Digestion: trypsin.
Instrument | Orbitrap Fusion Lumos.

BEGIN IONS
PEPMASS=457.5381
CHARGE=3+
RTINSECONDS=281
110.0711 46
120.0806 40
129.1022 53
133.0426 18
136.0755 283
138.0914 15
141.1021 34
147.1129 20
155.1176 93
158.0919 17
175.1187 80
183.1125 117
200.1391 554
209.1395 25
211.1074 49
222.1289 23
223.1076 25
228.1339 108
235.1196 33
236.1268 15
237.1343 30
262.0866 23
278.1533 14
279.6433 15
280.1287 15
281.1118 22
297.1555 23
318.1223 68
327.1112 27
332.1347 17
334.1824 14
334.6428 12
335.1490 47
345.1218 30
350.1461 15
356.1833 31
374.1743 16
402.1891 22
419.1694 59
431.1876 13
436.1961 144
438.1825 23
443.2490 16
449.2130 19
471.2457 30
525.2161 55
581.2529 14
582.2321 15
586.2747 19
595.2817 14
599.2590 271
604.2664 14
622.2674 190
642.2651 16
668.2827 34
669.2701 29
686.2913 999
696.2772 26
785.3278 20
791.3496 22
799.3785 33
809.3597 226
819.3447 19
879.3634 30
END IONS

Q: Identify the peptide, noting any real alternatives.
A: DPHVHYPSC[Carbamidomethyl]MK (0.99)

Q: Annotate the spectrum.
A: imm. H = 110.0711 | y1-18 = 129.1022 | imm. C(cam) = 133.0426 | imm. Y = 136.0755 | y1 = 147.1129 | y2 = 278.1533 | b3-18 = 332.1347 | b3 = 350.1461 | y3 = 438.1825 | b4 = 449.2130 | y4 = 525.2161 | b5 = 586.2747 | y5-18 = 604.2664 | y5 = 622.2674 | y6 = 785.3278

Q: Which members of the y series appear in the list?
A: y1, y2, y3, y4, y5 and y6.

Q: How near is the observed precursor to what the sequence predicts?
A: Using the theoretical m/z of 457.5375, one obtains an error of +1.3 ppm.

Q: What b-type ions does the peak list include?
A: b3, b4 and b5.

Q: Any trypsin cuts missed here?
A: None were missed.